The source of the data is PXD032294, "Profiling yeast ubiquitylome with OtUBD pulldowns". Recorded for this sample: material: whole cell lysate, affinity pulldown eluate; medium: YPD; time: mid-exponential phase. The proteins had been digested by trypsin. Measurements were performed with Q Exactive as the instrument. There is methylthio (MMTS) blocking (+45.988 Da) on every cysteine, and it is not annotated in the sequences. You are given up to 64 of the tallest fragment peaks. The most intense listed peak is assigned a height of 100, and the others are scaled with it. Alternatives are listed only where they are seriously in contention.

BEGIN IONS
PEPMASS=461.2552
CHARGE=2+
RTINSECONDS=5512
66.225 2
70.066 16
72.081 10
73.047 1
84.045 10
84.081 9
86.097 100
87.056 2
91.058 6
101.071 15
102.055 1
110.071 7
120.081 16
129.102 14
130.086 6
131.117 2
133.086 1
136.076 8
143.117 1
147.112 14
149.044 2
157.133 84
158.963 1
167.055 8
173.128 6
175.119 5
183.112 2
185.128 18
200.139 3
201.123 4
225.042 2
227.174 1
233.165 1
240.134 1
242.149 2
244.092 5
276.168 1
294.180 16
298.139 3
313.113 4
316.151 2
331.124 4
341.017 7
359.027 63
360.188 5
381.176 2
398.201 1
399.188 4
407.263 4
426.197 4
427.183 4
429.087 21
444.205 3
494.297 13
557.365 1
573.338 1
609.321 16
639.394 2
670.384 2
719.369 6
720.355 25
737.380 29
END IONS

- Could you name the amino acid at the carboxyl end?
  Lysine, K.

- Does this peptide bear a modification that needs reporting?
  No modification to report.

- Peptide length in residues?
  8 amino acid residues.

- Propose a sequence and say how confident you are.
  ALQDSLFK
Posterior probability: 99%

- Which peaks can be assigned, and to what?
  84.045 = immonium Q-NH3 | 84.081 = immonium K-NH3 | 86.097 = immonium L/I | 101.071 = immonium Q | 120.081 = immonium F | 129.102 = y1-H2O | 130.086 = y1-NH3 | 147.112 = y1 | 157.133 = a2 | 173.128 = int(SL-CO) | 183.112 = int(SL-H2O) | 185.128 = b2 | 201.123 = int(SL) | 242.149 = int(LQ) | 244.092 = int(QD) | 276.168 = y2-H2O | 294.180 = y2 | 298.139 = int(DSL-H2O) | 313.113 = int(QDS-H2O) | 316.151 = int(DSL) | 331.124 = int(QDS) | 360.188 = y6-H2O^2 | 407.263 = y3 | 444.205 = int(LQDS) | 494.297 = y4 | 609.321 = y5 | 719.369 = y6-H2O | 720.355 = y6-NH3 | 737.380 = y6

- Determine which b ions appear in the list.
  b2.

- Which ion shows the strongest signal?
  For m/z 86.097, the assignment is immonium L/I: the immonium ion of leucine or isoleucine.

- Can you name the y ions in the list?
  y1, y2, y3, y4, y5 and y6.